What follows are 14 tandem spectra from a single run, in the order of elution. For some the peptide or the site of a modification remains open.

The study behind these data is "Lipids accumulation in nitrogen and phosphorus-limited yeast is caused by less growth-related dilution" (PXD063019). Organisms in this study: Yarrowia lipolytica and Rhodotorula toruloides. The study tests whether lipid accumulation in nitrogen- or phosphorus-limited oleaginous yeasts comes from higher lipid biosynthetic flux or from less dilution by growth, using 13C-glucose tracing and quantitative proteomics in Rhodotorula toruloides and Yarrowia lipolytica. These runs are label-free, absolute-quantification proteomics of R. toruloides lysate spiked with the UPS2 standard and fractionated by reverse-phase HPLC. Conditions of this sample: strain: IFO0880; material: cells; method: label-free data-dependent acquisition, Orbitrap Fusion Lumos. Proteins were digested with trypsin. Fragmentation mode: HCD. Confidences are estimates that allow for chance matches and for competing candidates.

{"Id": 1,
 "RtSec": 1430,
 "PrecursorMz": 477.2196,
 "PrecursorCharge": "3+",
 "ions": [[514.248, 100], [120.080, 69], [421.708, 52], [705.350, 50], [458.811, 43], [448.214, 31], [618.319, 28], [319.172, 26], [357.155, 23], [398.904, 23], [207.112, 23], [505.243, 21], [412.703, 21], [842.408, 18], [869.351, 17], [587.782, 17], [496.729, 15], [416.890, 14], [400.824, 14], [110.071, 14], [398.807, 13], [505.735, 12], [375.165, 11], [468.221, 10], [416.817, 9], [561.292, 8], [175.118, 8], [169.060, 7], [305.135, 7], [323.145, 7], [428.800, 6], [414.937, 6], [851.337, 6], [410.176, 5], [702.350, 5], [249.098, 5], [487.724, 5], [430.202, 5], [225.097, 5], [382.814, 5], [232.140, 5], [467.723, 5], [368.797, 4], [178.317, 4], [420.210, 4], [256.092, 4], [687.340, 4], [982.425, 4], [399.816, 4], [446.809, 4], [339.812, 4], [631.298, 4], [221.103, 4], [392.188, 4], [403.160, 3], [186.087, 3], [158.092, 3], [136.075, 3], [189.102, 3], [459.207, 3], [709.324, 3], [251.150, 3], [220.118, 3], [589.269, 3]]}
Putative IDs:
1) [-18.0106]-EGSFGQHSGLESGR | leaning, 75%
Marked peaks: 110.071 [imm. H], 120.080 [imm. F], 158.092 [y1-NH3], 169.060 [b2], 175.118 [y1], 186.087 [internal GQ], 225.097 [internal HS], 232.140 [y2], 256.092 [b3], 319.172 [y3], 323.145 [internal GQH], 375.165 [a4], 392.188 [y11(3+)], 403.160 [b4], 410.176 [internal GQHS], 412.703 [y8-H2O(2+)], 421.708 [y8(2+)], 430.202 [y4-H2O], 448.214 [y4], 505.243 [y10-H2O(2+)], 505.735 [y10-NH3(2+)], 514.248 [y10(2+)], 561.292 [y5], 587.782 [y11(2+)], 618.319 [y6], 631.298 [y12(2+)], 687.340 [y7-H2O], 705.350 [y7], 842.408 [y8], 851.337 [b9-H2O], 869.351 [b9]

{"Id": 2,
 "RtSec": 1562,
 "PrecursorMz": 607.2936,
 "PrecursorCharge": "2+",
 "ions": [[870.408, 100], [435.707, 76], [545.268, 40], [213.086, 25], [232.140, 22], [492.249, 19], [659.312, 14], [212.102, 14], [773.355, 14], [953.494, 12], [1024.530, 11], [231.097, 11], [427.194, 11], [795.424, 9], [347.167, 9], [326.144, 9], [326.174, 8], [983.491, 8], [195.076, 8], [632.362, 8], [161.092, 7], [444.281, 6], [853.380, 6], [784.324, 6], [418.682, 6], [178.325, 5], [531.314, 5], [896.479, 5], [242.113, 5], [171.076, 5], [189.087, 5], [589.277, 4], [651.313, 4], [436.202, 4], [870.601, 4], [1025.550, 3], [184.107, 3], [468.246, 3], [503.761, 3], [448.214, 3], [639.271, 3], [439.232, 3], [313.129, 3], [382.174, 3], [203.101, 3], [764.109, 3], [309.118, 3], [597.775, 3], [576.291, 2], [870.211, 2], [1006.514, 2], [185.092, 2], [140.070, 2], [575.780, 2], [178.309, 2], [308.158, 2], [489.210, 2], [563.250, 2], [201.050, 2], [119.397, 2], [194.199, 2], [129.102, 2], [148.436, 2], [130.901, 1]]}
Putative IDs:
1) ETLPNNPTN[+0.9840]GR | confident, 99%
Marked peaks: 184.107 [internal PN-CO], 203.101 [a2], 212.102 [internal PN], 213.086 [b2-H2O], 231.097 [b2], 232.140 [y2], 326.144 [internal PNN], 326.174 [b3-H2O], 347.167 [y3], 427.194 [y8-NH3(2+)], 435.707 [y8(2+)], 439.232 [internal LPNN], 448.214 [y4], 492.249 [y9(2+)], 545.268 [y5], 639.271 [internal PNNPTN[+0.9840]], 651.313 [b6-H2O], 659.312 [y6], 773.355 [y7], 853.380 [y8-NH3], 870.408 [y8], 983.491 [y9]

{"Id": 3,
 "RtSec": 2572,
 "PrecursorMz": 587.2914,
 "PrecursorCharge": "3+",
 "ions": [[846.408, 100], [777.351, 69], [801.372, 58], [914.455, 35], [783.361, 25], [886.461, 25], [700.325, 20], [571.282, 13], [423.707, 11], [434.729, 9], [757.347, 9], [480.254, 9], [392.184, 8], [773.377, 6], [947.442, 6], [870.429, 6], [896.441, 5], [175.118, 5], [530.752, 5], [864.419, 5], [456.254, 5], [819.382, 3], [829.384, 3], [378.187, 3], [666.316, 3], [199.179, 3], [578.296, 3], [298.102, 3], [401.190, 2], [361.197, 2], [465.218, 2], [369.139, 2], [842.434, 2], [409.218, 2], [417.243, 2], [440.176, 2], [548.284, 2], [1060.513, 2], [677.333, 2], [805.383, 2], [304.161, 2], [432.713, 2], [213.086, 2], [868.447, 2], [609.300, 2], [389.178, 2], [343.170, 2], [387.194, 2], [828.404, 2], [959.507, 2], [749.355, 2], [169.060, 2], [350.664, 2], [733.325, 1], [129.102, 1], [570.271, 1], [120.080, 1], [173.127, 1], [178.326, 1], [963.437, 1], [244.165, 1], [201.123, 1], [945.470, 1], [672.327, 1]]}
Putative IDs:
1) RGEIDETIPT[-18.0106]GEAAYR | fairly confident, 90%
Marked peaks: 175.118 [y1], 343.170 [b3], 350.664 [b6(2+)], 392.184 [b7-H2O(2+)], 401.190 [b7(2+)], 409.218 [y3], 423.707 [y8(2+)], 456.254 [b4], 480.254 [y4], 571.282 [b5], 609.300 [y5], 666.316 [y6], 672.327 [a6], 700.325 [b6], 749.355 [y7], 773.377 [a7], 783.361 [b7-H2O], 801.372 [b7], 828.404 [y8-H2O], 829.384 [y8-NH3], 846.408 [y8], 886.461 [a8], 896.441 [b8-H2O], 914.455 [b8]

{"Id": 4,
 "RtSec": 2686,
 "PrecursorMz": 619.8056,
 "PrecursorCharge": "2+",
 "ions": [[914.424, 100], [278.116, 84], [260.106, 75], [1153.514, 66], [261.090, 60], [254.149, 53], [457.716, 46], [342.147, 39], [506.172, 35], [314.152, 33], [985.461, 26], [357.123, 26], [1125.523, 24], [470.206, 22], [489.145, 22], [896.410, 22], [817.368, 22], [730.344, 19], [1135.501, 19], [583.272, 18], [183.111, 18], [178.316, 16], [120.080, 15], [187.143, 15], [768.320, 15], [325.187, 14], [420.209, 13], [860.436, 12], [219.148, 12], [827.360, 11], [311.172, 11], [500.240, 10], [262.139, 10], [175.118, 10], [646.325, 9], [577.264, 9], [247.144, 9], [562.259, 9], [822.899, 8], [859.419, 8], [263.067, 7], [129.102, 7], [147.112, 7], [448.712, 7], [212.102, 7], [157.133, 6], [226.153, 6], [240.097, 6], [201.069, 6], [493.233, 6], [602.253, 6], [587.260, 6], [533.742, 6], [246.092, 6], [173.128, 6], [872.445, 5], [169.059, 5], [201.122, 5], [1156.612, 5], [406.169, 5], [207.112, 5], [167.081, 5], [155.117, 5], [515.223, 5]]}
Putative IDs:
1) LS[-18.0106]AAPSFYSADK | leaning, 80%
Marked peaks: 120.080 [imm. F], 129.102 [y1-H2O], 147.112 [y1], 155.117 [a2], 183.111 [b2], 212.102 [internal S[-18.0106]AA], 226.153 [a3], 254.149 [b3], 262.139 [y2], 325.187 [b4], 420.209 [y4], 448.712 [y8-H2O(2+)], 457.716 [y8(2+)], 493.233 [y9(2+)], 583.272 [y5], 730.344 [y6], 817.368 [y7], 896.410 [y8-H2O], 914.424 [y8], 985.461 [y9], 1125.523 [y11]

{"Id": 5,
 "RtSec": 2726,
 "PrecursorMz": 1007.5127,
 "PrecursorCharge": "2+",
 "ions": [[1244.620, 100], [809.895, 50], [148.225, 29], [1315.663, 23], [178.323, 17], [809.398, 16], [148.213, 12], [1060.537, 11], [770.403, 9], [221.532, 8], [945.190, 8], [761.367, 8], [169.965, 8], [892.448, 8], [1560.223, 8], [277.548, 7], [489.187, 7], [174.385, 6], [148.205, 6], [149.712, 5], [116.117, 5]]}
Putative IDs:
1) LLTQDQAPSPAQVASSSSAR | tentative, 60%
Marked peaks: 770.403 [b7], 892.448 [y9], 1060.537 [y11], 1244.620 [y13], 1315.663 [y14]

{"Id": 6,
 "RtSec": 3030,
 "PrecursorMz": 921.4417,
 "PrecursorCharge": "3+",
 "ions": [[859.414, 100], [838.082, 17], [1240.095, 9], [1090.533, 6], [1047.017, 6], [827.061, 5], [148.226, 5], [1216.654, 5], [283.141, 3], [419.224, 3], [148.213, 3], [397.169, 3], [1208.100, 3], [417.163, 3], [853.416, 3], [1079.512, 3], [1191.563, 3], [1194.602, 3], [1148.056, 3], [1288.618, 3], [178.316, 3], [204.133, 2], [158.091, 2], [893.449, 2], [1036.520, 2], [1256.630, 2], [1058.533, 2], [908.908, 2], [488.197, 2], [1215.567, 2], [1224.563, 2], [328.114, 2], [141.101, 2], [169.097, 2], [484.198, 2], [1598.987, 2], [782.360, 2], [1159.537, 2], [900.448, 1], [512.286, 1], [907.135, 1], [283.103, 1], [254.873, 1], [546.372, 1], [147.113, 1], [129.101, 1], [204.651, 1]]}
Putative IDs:
1) NAPPSDSPLYRPPSSM[+15.9949]GGSSILDSQGK as its M+1 isotope | fairly confident, 85%
Marked peaks: 129.101 [y1-H2O], 147.113 [y1], 158.091 [a2], 204.133 [y2], 283.141 [b3], 419.224 [y4], 782.360 [y16(2+)], 827.061 [y24(3+)], 859.414 [y25(3+)], 1047.017 [y20(2+)], 1058.533 [y21-CH4SO(2+)], 1090.533 [y21(2+)], 1148.056 [y22(2+)], 1191.563 [y23(2+)], 1215.567 [b24(2+)], 1240.095 [y24(2+)], 1288.618 [y25(2+)]

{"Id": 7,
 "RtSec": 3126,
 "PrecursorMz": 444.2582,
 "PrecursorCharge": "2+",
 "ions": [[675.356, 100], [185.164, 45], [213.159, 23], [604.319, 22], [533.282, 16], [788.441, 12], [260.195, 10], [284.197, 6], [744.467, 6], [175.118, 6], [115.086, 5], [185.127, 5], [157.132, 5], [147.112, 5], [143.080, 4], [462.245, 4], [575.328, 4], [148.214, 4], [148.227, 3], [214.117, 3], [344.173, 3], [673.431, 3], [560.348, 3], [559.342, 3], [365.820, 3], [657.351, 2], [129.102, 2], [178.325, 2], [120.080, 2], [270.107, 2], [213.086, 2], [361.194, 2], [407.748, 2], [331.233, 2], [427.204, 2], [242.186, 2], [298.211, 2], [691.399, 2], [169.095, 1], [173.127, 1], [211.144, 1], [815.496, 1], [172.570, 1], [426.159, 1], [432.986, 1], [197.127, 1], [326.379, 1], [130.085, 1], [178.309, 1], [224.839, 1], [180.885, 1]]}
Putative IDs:
1) VLAAATWR | confident, 99%
Marked peaks: 115.086 [internal AA-CO], 143.080 [internal AA], 157.132 [internal LA-CO], 175.118 [y1], 185.127 [internal LA], 185.164 [a2], 213.159 [b2], 214.117 [internal AAA], 284.197 [b3], 344.173 [y2-NH3], 361.194 [y2], 462.245 [y3], 533.282 [y4], 604.319 [y5], 657.351 [y6-H2O], 675.356 [y6], 788.441 [y7]

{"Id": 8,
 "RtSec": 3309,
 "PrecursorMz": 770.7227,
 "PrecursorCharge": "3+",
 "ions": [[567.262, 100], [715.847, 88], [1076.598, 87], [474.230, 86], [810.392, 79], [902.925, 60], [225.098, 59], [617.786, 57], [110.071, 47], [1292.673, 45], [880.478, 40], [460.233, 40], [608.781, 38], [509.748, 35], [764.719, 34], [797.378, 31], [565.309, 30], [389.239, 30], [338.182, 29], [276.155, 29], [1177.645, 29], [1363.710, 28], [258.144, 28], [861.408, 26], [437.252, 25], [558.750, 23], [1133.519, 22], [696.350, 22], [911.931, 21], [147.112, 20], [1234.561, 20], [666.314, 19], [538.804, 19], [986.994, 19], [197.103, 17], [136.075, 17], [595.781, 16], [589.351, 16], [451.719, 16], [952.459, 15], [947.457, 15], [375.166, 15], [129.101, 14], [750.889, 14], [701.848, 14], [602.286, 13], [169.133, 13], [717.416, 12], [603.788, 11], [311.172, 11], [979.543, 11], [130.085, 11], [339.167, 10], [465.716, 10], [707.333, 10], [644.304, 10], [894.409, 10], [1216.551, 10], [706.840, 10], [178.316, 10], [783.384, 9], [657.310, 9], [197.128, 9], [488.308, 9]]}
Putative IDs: none found

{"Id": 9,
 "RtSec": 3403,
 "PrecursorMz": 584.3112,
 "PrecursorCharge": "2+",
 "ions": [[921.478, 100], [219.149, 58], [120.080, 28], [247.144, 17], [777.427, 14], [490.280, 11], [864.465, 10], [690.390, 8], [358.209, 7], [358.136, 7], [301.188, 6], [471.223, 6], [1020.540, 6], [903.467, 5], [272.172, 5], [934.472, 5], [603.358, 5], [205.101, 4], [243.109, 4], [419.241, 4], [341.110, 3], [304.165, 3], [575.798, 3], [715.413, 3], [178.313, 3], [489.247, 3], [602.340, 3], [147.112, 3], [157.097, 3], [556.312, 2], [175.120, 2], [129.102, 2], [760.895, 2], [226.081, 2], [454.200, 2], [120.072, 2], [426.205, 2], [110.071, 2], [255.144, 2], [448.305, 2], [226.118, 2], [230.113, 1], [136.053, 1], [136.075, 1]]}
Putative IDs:
1) FVGSSSIAFPR | confident, 99%
Marked peaks: 120.080 [imm. F], 129.102 [internal VG-CO], 157.097 [internal VG], 175.120 [y1], 219.149 [a2], 247.144 [b2], 255.144 [y2-NH3], 272.172 [y2], 304.165 [b3], 419.241 [y3], 490.280 [y4], 575.798 [p-NH3(2+)], 603.358 [y5], 690.390 [y6], 777.427 [y7], 864.465 [y8], 903.467 [y9-H2O], 921.478 [y9], 1020.540 [y10]

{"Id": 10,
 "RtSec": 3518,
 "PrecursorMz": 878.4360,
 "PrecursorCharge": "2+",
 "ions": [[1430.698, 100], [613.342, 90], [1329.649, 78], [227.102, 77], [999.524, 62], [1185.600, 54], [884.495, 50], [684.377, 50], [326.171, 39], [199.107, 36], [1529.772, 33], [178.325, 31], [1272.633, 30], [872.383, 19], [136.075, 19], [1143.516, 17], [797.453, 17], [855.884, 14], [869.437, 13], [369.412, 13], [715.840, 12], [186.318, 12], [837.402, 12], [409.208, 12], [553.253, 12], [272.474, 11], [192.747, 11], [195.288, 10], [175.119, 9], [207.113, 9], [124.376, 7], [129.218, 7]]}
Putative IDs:
1) PEVTGSWDSIAPQAAAR | leaning, 70%
2) PEVTGSWDSLAPQAAAR | doubtful, 30%
The sequence fits with Ile and with Leu.
Marked peaks, taking the likeliest candidate: 175.119 [y1], 199.107 [a2], 227.102 [b2], 326.171 [b3], 409.208 [b4-H2O], 613.342 [y6], 684.377 [y7], 797.453 [y8], 869.437 [p-H2O(2+)], 872.383 [b8], 884.495 [y9], 999.524 [y10], 1185.600 [y11], 1272.633 [y12], 1329.649 [y13], 1430.698 [y14], 1529.772 [y15]

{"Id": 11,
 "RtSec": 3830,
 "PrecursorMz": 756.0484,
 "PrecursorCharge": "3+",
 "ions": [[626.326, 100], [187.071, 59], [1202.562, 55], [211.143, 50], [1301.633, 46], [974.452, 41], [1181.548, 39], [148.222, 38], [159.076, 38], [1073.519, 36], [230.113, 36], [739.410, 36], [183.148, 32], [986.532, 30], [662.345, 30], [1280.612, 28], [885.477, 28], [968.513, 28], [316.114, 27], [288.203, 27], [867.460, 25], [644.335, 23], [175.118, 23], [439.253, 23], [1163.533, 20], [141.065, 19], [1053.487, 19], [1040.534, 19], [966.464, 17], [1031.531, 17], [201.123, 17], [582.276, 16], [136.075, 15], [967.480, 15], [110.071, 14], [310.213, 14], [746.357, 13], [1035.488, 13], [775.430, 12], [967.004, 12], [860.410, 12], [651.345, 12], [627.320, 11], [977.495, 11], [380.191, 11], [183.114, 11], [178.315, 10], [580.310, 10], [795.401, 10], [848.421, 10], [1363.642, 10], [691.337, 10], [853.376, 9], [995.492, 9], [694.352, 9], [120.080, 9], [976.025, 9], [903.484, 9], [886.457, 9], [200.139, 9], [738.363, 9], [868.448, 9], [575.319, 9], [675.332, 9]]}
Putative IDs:
1) GEEASIEHLSQVT[-18.0106]QLSTGEIR | fairly confident, 85%
Marked peaks: 110.071 [imm. H], 159.076 [a2], 175.118 [y1], 183.114 [internal VT[-18.0106]], 187.071 [b2], 201.123 [internal SI], 288.203 [y2], 316.114 [b3], 380.191 [internal IEH], 575.319 [y5], 582.276 [b11-H2O(2+)], 644.335 [y6-H2O], 662.345 [y6], 746.357 [b14(2+)], 775.430 [y7], 853.376 [b8], 885.477 [y8-H2O], 886.457 [y8-NH3], 903.484 [y8], 966.464 [b9], 967.004 [y18-H2O(2+)], 968.513 [y9-H2O], 976.025 [y18(2+)], 986.532 [y9], 1031.531 [y19-H2O(2+)], 1035.488 [b10-H2O], 1040.534 [y19(2+)], 1053.487 [b10], 1163.533 [b11-H2O], 1181.548 [b11], 1280.612 [b12], 1363.642 [b13]

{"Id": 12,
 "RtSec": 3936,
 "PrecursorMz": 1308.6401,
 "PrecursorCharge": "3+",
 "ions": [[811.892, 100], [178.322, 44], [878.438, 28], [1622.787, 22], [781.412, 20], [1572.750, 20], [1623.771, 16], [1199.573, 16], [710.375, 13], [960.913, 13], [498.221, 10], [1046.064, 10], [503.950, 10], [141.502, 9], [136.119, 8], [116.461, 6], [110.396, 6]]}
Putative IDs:
1) DGPVEVLAN[+0.9840]GAARPTTQPAPASAEPPQTSSFPSSFAQNK | tentative, 55%
Marked peaks: 498.221 [b5], 710.375 [b7], 781.412 [b8], 811.892 [y15(2+)], 878.438 [y8], 1199.573 [y11], 1622.787 [y15]

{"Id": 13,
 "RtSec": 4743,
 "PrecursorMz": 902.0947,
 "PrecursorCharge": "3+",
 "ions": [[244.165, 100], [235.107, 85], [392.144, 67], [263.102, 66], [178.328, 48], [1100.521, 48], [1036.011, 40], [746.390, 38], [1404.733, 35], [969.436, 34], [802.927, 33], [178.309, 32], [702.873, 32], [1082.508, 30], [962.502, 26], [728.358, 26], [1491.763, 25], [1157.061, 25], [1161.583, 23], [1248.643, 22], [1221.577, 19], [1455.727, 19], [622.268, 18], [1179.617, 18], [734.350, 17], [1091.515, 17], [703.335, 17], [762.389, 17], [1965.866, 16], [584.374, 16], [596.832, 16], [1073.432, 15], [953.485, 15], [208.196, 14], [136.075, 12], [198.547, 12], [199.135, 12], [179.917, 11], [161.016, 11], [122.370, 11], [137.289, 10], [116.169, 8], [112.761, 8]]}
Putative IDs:
1) DFELEM[+15.9949]TW[+31.9898]ISPQSGWQHQLVPK | fairly confident, 85%
Marked peaks: 235.107 [a2], 244.165 [y2], 263.102 [b2], 392.144 [b3], 584.374 [y5], 702.873 [y12(2+)], 746.390 [y13(2+)], 802.927 [y14(2+)], 953.485 [y16-H2O(2+)], 1036.011 [y17(2+)], 1091.515 [y18-H2O(2+)], 1100.521 [y18(2+)], 1157.061 [y19(2+)], 1179.617 [y10], 1221.577 [y20(2+)], 1404.733 [y12], 1491.763 [y13]

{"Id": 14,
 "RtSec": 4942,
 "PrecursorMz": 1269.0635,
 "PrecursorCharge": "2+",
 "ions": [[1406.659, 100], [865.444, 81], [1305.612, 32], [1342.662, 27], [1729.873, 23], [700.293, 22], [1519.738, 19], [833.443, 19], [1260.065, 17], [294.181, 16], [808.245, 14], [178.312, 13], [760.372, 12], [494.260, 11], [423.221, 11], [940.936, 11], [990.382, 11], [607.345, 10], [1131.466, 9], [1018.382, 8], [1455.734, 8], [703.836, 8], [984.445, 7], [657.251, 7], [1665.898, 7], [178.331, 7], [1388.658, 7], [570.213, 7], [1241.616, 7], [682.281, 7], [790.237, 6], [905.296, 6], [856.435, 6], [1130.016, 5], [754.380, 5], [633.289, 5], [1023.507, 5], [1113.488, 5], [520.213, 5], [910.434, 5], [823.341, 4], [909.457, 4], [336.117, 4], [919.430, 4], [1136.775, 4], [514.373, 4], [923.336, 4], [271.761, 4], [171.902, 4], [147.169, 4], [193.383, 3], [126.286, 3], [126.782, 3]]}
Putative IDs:
1) YDGYASC[+47.9847]PLLTGHDELM[+15.9949]LAEFK | fairly confident, 90%
Marked peaks: 294.181 [y2], 336.117 [b3], 423.221 [y3], 494.260 [y4], 570.213 [b5], 607.345 [y5], 657.251 [b6], 703.836 [y12(2+)], 754.380 [y6], 760.372 [y13(2+)], 790.237 [b7-H2O], 808.245 [b7], 833.443 [y15-CH4SO(2+)], 856.435 [y15-H2O(2+)], 865.444 [y15(2+)], 905.296 [b8], 940.936 [y16(2+)], 984.445 [y17(2+)], 990.382 [a9], 1018.382 [b9], 1130.016 [y20(2+)], 1131.466 [b10], 1241.616 [y11-CH4SO], 1260.065 [p-H2O(2+)], 1305.612 [y11], 1342.662 [y12-CH4SO], 1388.658 [y12-H2O], 1406.659 [y12], 1519.738 [y13], 1729.873 [y15]